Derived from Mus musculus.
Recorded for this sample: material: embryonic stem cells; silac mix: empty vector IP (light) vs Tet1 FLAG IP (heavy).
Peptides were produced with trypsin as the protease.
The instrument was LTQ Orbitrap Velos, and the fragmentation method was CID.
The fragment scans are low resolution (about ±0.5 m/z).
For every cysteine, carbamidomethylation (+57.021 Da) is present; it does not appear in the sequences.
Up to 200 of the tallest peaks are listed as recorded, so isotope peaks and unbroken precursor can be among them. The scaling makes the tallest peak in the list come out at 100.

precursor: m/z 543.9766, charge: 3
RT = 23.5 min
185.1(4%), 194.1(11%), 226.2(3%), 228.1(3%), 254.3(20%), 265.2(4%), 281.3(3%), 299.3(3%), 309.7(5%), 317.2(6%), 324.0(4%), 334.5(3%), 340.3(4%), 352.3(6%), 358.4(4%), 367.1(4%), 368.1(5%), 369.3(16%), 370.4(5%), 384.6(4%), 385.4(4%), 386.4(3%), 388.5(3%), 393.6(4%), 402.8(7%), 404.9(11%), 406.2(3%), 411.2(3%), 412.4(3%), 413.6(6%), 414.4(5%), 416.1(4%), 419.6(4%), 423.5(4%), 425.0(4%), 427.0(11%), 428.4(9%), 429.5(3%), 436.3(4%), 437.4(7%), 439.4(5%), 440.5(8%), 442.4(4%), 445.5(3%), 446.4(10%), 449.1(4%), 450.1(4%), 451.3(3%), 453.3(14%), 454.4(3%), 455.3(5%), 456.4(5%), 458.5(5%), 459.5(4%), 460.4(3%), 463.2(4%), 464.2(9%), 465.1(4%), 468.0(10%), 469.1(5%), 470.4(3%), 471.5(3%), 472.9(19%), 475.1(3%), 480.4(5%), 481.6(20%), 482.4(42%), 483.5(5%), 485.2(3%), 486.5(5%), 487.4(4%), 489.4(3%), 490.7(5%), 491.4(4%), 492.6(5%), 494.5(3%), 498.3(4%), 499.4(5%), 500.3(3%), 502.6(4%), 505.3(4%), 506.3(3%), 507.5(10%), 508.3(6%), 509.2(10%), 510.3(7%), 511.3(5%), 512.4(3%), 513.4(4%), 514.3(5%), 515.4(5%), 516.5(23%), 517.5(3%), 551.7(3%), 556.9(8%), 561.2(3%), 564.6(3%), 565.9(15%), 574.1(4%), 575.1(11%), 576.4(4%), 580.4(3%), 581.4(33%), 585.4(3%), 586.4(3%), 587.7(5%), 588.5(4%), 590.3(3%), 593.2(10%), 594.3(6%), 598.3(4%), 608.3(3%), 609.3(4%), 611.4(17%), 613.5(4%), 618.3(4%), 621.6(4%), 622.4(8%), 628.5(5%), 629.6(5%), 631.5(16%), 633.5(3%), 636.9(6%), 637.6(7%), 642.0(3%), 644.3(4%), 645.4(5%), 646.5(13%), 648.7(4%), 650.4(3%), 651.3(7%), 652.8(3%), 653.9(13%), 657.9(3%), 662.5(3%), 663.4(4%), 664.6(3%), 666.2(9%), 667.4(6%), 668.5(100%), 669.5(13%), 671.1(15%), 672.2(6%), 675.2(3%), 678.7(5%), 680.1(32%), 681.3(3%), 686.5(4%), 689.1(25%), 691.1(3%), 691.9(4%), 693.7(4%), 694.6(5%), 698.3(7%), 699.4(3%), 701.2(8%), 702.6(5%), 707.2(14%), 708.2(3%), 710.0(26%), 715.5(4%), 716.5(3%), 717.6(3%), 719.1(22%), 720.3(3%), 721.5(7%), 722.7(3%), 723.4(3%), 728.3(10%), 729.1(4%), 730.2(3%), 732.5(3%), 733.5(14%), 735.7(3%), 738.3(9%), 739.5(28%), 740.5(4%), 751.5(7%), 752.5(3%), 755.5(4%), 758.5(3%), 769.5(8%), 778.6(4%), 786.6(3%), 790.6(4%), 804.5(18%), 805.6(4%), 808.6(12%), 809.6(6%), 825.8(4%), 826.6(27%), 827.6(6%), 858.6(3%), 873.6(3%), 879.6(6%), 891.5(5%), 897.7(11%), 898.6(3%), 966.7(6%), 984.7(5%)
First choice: GK(+8)PQNLSASASVLDVK(+8) - confident, 99%
PTMs: a heavy SILAC label on K2 and a heavy SILAC label on K16
Elemental formula: C57[13C]12H120N16[15N]4O24
Monoisotopic mass: 1628.9068 Da
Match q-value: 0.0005
Protein match: Sal-like protein 4 (Sall4, Q8BX22)
Organism: Mus musculus
Observed mass: 1628.908 Da
Interpreted peaks: {"668.5": "y6", "482.4": "y4", "581.4": "y5", "680.1": "b14-18^2+", "739.5": "y7", "826.6": "y8", "710.0": "y14-18^2+", "689.1": "b14^2+", "719.1": "y14^2+", "254.3": "y2", "472.9": "b10-18^2+", "804.5": "b8", "631.5": "b13^2+", "369.3": "y3", "565.9": "b12-18^2+", "733.5": "b7", "669.5": "y6 isotope", "646.5": "b6", "897.7": "y9", "194.1": "b2", "575.1": "b12^2+", "446.4": "b9^2+", "827.6": "y8 isotope", "483.5": "y4 isotope", "891.5": "b9", "370.4": "y3 isotope", "740.5": "y7 isotope", "805.6": "b8 isotope", "898.6": "y9 isotope"}